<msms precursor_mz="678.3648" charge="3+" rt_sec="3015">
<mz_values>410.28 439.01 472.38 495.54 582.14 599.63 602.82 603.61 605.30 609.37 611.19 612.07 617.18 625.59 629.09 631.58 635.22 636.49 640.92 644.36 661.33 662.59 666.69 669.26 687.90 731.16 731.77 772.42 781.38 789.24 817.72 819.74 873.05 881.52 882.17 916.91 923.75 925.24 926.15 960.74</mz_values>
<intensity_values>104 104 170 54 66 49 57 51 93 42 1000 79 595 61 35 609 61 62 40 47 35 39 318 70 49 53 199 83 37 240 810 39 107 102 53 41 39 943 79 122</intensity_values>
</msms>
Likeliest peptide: LASQGDSIGSQLGPIHPPPR[+6.0201] 99%
Modified residues: a heavy SILAC label on R20 | Calculated monoisotopic mass: 2032.0797 Da | Explained intensity: 62% | Bond coverage: 13 of 19 | Source protein: Far upstream element-binding protein 2 (Khsrp, Q3U0V1) | Protein positions: 124-143 | Protein's organism: Mus musculus
Ion assignments:
472.38,y4+
609.37,y5+
410.28,y7++
439.01,y8++
602.82,y11++
631.58,y12++
687.90,y13++
731.77,y14++
789.24,y15++
817.72,y16++
881.52,y17++
925.24,y18++
617.18,y18+++
960.74,y19++
772.42,b8+
781.38,b16++

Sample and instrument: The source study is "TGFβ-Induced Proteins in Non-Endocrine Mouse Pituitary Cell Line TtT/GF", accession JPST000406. The analysed material came from Mus musculus. Proteolytic enzyme: trypsin. The instrument was LTQ Orbitrap. Low-resolution MS/MS; allow 0.5 m/z on fragment masses.